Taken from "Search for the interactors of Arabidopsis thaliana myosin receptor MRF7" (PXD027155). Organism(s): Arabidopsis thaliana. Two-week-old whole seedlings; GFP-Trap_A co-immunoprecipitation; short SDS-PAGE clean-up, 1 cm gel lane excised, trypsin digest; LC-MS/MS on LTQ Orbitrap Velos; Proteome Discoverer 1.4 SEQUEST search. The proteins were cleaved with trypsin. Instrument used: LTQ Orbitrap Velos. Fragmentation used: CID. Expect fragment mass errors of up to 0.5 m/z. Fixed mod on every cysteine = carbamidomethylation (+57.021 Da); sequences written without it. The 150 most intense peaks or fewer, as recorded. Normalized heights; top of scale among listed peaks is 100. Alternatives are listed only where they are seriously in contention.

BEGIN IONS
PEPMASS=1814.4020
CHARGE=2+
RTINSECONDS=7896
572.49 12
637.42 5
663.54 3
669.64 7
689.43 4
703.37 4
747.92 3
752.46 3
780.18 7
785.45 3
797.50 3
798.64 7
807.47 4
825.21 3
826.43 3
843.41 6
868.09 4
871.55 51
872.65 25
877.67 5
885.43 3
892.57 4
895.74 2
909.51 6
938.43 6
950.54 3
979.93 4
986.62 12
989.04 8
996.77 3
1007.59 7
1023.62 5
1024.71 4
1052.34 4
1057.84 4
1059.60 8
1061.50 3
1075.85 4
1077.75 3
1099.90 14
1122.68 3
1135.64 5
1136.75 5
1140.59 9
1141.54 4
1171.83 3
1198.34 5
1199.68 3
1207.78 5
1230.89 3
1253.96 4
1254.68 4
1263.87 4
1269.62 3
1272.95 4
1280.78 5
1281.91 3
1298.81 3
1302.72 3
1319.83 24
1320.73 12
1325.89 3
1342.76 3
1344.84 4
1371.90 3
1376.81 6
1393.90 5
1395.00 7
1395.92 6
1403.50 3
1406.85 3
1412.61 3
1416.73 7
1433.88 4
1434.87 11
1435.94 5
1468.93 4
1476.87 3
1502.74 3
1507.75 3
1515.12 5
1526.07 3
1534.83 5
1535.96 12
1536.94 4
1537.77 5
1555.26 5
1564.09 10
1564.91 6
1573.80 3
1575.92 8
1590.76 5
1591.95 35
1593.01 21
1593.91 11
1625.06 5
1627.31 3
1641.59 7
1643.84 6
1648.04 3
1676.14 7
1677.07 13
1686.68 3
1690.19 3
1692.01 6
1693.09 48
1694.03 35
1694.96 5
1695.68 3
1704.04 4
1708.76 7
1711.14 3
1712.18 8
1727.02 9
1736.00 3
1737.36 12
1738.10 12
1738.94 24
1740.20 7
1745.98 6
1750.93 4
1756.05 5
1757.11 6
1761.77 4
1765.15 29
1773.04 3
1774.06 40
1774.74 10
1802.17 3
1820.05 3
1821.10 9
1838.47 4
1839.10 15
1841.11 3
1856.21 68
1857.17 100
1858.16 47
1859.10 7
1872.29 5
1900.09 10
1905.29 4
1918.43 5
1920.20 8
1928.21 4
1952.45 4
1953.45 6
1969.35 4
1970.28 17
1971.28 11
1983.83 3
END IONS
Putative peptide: QSQSAPLTVEEQIM[Oxidation]TIYTGTNGYLDGLEIGQVR
Match probability: 0.90
Mods: oxidation on M14
Elemental formula: C156H251N41O56S
Matched intensity: 33%
Bond coverage: 12 of 32
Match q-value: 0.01
Protein match: ATP synthase subunit alpha, chloroplastic (atpA, P56757)
Protein's organism: Arabidopsis thaliana
Observed mass: 3626.789 Da
Order not shown by the fragments: Q1-A5, P6-Q12, I13-I16, G22-Y23, G26-E28, I29-R33
Annotated peaks: y5 572.49, a8 785.45, y8 871.55, y8+i 872.65, y9 986.62, b10-H2O 1023.62, y10 1099.90, b12-H2O 1280.78, b12 1298.81, y12 1319.83, y12+i 1320.73, b13-H2O 1393.90, y13 1433.88, y14 1534.83, y28^2 1564.09, y15 1591.95, y15+i 1593.01, y16 1693.09, y16+i 1694.03, b16-NH3 1756.05, b16 1773.04, y17-NH3 1839.10, y17 1856.21